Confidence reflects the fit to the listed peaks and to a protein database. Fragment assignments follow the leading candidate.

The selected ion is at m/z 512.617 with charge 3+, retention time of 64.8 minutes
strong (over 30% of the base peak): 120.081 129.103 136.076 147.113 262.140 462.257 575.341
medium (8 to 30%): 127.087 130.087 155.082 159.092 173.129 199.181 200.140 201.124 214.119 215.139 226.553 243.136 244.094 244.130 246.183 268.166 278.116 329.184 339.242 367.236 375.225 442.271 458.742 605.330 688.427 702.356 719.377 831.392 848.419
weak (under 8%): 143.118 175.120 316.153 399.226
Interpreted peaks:
129.103: y1-H2O
130.087: y1-NH3
136.076: immonium Y
147.113: y1
173.129: internal IS-CO
200.140: b2
201.124: internal IS
215.139: internal EL-CO
243.136: internal EL
244.094: internal NE
244.130: y2-H2O
262.140: y2
278.116: internal YN
316.153: internal SLD
329.184: b3
375.225: y3
442.271: b4
462.257: y4
575.341: y5
605.330: b5
688.427: y6
719.377: b6
831.392: b7-NH3
848.419: b7
Peptide: AKELYNEIISLDK [50%]; alternatively AKELYNEILSLDK [50%]
I/L variants: identical fragment masses.

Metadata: The sample analysed here came from Fervidobacterium pennivorans DSM 9078. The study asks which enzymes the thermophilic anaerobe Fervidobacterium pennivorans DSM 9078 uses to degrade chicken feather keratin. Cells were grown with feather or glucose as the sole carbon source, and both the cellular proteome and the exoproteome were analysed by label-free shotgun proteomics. Conditions of this sample: strain: DSM 9078; genome: CP003260. Cleavage enzyme: trypsin. Recorded on Orbitrap Exploris 480.